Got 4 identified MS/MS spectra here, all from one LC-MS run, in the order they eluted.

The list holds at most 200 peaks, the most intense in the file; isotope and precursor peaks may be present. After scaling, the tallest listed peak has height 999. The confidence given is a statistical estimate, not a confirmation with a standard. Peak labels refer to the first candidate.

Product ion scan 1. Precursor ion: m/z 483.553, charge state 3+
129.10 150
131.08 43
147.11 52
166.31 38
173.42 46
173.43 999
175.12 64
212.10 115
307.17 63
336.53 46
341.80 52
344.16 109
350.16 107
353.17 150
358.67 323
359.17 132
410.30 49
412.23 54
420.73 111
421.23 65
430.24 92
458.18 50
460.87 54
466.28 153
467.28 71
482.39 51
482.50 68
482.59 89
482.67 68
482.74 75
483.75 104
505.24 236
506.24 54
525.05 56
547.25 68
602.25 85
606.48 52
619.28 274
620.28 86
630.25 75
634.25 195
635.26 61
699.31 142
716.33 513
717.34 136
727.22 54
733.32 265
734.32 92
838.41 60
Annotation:
ion	m/z
y1	175.12
y4	505.24
y5	619.28
y6	716.33
y6++	358.67
b6	634.25
b7	733.32
y5-NH3	602.25
y6-NH3	699.31
y6-NH3++	350.16
a2	131.08
int(PN)	212.10
y6++ iso1	359.17
y4 iso1	506.24
y5 iso1	620.28
b6 iso1	635.26
y6 iso1	717.34
b7 iso1	734.32
Shortlist:
1. GTGKEC(cm)VPNSNER: good, 90%
Monoisotopic mass: 1447.6362 Da
Cleavages seen: 5 of 12
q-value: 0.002
Protein match: Serotransferrin (TF, Q29443)

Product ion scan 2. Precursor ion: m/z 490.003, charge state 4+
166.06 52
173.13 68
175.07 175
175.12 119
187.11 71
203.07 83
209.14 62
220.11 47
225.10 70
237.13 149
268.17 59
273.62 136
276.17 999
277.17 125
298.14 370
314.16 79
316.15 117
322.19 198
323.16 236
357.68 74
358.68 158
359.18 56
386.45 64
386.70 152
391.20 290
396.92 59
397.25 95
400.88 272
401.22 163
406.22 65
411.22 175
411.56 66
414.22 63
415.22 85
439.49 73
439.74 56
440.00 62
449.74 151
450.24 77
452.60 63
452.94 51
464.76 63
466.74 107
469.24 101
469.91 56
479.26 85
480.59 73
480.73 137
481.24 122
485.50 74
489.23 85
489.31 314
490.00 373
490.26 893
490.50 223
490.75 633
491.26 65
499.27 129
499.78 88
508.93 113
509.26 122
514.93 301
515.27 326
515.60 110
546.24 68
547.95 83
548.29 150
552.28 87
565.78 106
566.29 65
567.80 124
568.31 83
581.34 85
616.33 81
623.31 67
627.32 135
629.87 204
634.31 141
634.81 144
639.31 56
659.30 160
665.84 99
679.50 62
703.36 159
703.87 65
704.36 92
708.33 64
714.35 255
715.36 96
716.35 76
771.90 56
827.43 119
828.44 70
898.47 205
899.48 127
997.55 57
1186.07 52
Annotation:
ion	m/z
y1	175.12
y2	276.17
y3	391.20
y5	627.32
y5++	314.16
y6	714.35
y6++	357.68
y7	827.43
y7++	414.22
y8	898.47
y8++	449.74
y9	997.55
y9++	499.27
y10++	567.80
y11++	616.33
y11+++	411.22
y13++	703.36
y13+++	469.24
y14++	771.90
y14+++	514.93
y15+++	547.95
y16++++	439.49
b2	203.07
b3	316.15
b4	415.22
b5	552.28
b6	639.31
b9++	480.73
b11++	565.78
b13++	665.84
b3-H2O	298.14
b7-H2O	708.33
a2	175.07
parent-H2O++++	485.50
parent++++	490.00
int(VH-CO)	209.14
int(HS)	225.10
int(VH)	237.13
y2 iso1	277.17
y11+++ iso1	411.56
y16++++ iso1	439.74
y8++ iso1	450.24
y14+++ iso1	515.27
y14+++ iso2	515.60
y15+++ iso1	548.29
b11++ iso1	566.29
y10++ iso1	568.31
y13++ iso1	703.87
y6 iso1	715.36
y7 iso1	828.44
y8 iso1	899.48
Shortlist:
1. DSLVHSSPHVALSHVDTR: firm, 99%
Monoisotopic mass: 1955.9813 Da
Cleavages seen: 15 of 17
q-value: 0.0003
Protein match: Prostaglandin F2 receptor negative regulator (Ptgfrn, Q9WV91)

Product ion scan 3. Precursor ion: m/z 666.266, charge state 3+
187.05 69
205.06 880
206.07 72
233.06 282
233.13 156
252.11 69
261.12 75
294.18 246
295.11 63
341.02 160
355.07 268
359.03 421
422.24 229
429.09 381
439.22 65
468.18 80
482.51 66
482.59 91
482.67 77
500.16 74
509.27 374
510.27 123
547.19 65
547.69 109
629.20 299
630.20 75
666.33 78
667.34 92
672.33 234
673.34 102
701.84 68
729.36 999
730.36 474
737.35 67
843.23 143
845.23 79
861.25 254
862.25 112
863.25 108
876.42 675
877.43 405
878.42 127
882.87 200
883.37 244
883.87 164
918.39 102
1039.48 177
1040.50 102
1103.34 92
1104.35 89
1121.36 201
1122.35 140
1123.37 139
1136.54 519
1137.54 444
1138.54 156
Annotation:
ion	m/z
y2	294.18
y4	422.24
y5	509.27
y6	672.33
y7	729.36
y8	876.42
y9	1039.48
y10	1136.54
y15++	882.87
y16++	918.39
b2	233.06
b7	861.25
b9	1121.36
b7-H2O	843.23
a2	205.06
int(PY-CO)	233.13
int(NH)	252.11
int(PY)	261.12
int(SNHE)	468.18
int(C(cm)SNH)	500.16
a2 iso1	206.07
y5 iso1	510.27
y6 iso1	673.34
y7 iso1	730.36
b7 iso1	862.25
b7 iso2	863.25
y8 iso1	877.43
y8 iso2	878.42
y15++ iso1	883.37
y15++ iso2	883.87
y10 iso1	1137.54
y10 iso2	1138.54
Shortlist:
1. C(cm)AC(cm)SNHEPYFGYSGAFK: firm, 99%
Monoisotopic mass: 1995.7767 Da
Cleavages seen: 10 of 16
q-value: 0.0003
Protein match: Serotransferrin (TF, Q29443)

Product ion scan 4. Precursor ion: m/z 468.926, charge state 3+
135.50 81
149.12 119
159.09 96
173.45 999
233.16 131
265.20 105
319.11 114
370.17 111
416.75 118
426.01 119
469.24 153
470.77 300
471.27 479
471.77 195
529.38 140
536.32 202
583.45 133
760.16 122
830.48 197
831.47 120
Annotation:
ion	m/z
y4	529.38
y4++	265.20
y6	830.48
y8++	536.32
y7-H2O++	470.77
y7-NH3++	471.27
immonium W	159.09
y7-NH3++ iso1	471.77
Shortlist:
1. EGFIQWDKLLR: good, 90%
Monoisotopic mass: 1403.7561 Da
Cleavages seen: 3 of 10
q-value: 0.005
Protein match: Cell surface A33 antigen (Gpa33, Q9JKA5)

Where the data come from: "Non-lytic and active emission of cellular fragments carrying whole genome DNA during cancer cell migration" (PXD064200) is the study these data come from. Origin (species): Mus musculus. The study characterises large non-lytic cellular fragments, termed motile vesicles (MoVes), released by migrating cancer cells, and asks whether they carry genomic DNA and distinct proteins. Vesicle proteins isolated from the conditioned medium of mouse 4T1 breast cancer cells were profiled by LC-MS/MS. Only one run is deposited here, so no comparisons are supported. Proteolysis was carried out with trypsin. The peptides were measured on Orbitrap Fusion.